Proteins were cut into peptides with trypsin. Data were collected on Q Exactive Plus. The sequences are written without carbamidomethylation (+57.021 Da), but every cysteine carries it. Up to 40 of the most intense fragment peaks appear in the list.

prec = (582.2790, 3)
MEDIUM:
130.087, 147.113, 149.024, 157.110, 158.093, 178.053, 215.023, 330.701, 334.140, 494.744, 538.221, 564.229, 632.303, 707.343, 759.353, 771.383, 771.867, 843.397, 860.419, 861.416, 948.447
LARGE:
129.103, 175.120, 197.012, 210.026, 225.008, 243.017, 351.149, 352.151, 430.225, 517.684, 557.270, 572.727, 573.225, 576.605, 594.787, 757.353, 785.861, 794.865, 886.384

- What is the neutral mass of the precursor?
  1743.815 Da, the result of (m/z minus 1.00728) times 3.

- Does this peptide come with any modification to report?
  Modifications to report: none.

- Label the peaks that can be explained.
  157.110	y1-H2O
158.093	y1-NH3
175.120	y1
430.225	y7 2+
494.744	y8 2+
557.270	b5
576.605	precursor-NH3 3+
594.787	y10 2+
632.303	y5
757.353	b7
759.353	y13 2+
771.383	y6-NH3
785.861	b14 2+
794.865	y14 2+

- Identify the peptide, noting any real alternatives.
  RAAEEAEEAREQAER - 99%

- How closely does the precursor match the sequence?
  Computed m/z 582.2785, giving +0.9 ppm error.

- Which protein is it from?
  Plectin (Plec, Q9QXS1), residues 2233 to 2247.